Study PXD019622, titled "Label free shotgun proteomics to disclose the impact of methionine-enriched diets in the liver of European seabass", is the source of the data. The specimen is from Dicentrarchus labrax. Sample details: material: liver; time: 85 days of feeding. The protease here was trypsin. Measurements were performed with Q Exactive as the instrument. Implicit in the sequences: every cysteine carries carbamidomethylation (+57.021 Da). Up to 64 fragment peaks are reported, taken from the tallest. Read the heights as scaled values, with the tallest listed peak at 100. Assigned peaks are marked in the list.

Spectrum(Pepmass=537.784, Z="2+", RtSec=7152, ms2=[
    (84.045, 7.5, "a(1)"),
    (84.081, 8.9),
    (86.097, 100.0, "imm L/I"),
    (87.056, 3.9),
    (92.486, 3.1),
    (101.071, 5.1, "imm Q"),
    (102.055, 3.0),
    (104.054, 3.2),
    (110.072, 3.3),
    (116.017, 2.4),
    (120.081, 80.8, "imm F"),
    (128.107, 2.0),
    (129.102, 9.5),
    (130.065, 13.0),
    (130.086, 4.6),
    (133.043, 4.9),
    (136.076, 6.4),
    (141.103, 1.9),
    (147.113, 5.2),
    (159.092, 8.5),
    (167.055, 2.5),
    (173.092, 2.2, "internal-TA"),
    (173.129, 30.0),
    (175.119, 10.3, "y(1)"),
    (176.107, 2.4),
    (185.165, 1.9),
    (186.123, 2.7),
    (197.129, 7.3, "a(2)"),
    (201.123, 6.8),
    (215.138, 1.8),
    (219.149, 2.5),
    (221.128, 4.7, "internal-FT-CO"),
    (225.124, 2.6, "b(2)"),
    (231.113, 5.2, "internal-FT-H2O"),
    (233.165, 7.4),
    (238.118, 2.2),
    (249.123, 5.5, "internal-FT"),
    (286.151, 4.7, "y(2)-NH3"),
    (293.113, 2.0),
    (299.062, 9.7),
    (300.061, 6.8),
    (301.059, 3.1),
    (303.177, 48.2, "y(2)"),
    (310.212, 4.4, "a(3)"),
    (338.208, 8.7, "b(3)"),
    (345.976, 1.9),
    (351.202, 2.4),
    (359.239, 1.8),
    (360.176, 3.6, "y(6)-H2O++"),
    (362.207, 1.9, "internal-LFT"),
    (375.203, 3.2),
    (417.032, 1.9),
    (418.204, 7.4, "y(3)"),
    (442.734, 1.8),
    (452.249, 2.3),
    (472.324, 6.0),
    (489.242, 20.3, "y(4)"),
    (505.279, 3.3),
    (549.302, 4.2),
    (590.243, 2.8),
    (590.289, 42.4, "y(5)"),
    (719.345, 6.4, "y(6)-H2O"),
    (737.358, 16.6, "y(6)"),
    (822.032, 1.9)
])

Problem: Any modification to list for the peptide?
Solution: Yes, this peptide carries cyclisation to pyroglutamate on the N-terminus.

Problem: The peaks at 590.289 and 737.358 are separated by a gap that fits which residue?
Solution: They sit 147.069 apart, and that matches phenylalanine (F) (residue mass 147.068).

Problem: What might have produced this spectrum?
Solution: (pyro)-QLLFTADQR
Chance of being right: 0.99

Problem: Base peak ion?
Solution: m/z 86.097 = imm L/I; the immonium ion of leucine or isoleucine.

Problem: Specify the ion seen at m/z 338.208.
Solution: Ion b(3) is the peak at m/z 338.208: the first 3 residues (QLL), charge 1+.

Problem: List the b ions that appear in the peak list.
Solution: b2 and b3.

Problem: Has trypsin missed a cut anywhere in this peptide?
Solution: No missed cleavages.